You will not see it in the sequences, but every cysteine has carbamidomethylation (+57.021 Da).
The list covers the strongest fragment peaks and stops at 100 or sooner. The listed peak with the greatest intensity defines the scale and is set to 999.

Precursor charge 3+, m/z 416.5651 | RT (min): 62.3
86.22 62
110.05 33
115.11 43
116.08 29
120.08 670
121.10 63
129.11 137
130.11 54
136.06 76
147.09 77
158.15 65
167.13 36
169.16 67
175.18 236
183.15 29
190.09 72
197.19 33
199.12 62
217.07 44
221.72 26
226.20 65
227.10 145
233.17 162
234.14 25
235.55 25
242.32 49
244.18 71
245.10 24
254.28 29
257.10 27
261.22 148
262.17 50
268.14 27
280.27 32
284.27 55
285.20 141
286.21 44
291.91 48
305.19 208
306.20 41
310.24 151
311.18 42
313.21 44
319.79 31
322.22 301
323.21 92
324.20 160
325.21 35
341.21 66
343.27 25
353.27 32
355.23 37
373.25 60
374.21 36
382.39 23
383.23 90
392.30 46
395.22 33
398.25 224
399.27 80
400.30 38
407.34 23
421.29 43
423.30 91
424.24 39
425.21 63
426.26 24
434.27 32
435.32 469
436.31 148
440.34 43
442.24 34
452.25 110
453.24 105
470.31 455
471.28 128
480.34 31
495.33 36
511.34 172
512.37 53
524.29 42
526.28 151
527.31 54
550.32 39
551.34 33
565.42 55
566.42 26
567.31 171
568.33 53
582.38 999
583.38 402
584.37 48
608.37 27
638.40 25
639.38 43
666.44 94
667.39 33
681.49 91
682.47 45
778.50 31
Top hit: DKPEPVFLFR - 99%
Modified residues: none
Calculated monoisotopic mass: 1246.6710 Da
Error: +2.0 ppm
Backbone bonds with an ion: 7 of 9
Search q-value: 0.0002
From protein: Uncharacterized protein (TGME49_225690, S8G5U5)
Residues: 1186-1195
Species: Toxoplasma gondii
Precursor neutral mass: 1246.673 Da
Annotation:
| m/z | ion |
|---|---|
| 86.22 | L/I immonium |
| 120.08 | F immonium |
| 175.18 | y1 |
| 226.20 | b2-H2O |
| 227.10 | b2-NH3 |
| 244.18 | b2 |
| 305.19 | y2-NH3 |
| 313.21 | a3 |
| 322.22 | y2 |
| 324.20 | b3-NH3 |
| 398.25 | b7-H2O(2+) |
| 435.32 | y3 |
| 436.31 | y3 13C |
| 452.25 | b4-H2O |
| 470.31 | b4 |
| 471.28 | b4 13C |
| 567.31 | b5 |
| 568.33 | b5 13C |
| 582.38 | y4 |
| 583.38 | y4 13C |
| 666.44 | b6 |
| 667.39 | b6 13C |
| 681.49 | y5 |
| 682.47 | y5 13C |
| 778.50 | y6 |

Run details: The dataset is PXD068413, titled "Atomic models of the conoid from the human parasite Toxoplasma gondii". The analysed material came from Toxoplasma gondii. The proteins had been digested by trypsin. Mass spectrometer used: Orbitrap Eclipse. Fragment masses are of low resolution, good to about 0.5 m/z.